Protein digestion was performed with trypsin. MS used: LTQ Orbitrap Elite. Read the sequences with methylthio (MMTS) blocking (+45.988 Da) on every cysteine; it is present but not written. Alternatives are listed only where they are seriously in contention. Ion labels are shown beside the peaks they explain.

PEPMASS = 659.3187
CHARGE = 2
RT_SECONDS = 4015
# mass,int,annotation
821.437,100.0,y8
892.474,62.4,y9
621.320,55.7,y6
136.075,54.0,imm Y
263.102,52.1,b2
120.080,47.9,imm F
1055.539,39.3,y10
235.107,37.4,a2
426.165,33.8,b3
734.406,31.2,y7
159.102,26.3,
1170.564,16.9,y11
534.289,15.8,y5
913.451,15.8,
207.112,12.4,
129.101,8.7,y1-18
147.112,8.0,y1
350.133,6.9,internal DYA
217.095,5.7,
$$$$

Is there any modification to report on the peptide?
Modifications to report: none.

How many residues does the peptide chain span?
A total of 12 residues.

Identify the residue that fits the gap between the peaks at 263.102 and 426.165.
The two peaks differ by 163.063; this matches tyrosine (Y), residue mass 163.063.

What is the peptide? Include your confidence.
FDYASLSSSNVK
How sure: 0.99